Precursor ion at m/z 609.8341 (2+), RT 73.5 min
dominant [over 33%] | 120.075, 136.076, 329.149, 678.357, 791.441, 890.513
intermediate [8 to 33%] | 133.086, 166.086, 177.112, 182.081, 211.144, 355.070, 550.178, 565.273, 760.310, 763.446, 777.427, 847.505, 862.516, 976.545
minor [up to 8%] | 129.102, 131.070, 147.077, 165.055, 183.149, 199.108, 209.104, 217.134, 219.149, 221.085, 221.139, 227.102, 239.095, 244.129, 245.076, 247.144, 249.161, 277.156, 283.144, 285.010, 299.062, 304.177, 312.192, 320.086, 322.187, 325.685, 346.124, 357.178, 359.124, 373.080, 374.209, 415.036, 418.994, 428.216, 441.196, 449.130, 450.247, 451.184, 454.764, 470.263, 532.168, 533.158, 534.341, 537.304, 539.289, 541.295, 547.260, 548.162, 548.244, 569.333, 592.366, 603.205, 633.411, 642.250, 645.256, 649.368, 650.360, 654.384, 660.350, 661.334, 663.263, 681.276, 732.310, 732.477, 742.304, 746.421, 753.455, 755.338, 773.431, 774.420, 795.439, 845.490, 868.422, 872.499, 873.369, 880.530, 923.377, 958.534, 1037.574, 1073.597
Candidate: HAIQDLLVFY
Certainty: 0.99
Formula: C59H87N13O15 | Calculated mass: 1217.6445 Da | Matched intensity: 59% | Bonds covered: 8 of 9 | Species: Homo sapiens | Order not fixed by the main ion series: H1-A2
Marked peaks: 182.08 = y1, 329.15 = y2, 428.22 = y3, 541.30 = y4, 654.38 = y5, 209.10 = b2, 322.19 = b3, 450.25 = b4, 565.27 = b5, 283.14 = b5²⁺, 678.36 = b6, 791.44 = b7, 890.51 = b8, 1037.57 = b9, 304.18 = b3-H2O, 547.26 = b5-H2O, 548.24 = b5-NH3, 660.35 = b6-H2O, 661.33 = b6-NH3, 773.43 = b7-H2O, 774.42 = b7-NH3, 872.50 = b8-H2O, 650.36 = a6, 763.45 = a7, 862.52 = a8, 219.15 = internal VF-CO, 247.14 = internal VF, 357.18 = internal IQD, 470.26 = internal IQDL, 136.08 = imm. Y

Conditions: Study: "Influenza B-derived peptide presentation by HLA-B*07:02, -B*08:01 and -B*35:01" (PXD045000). The analysed material came from Homo sapiens. Experimental condition: strain: C1R.B*35:01; material: B-lymphoblastoid cells; genotype: transfected with HLA-B*35:01; treatment: uninfected; extract: HLA class I peptides immunopurified with W6/32 antibody; fraction: pool 2. Take into account that no protease digestion was applied to these peptides. MS used: Q Exactive.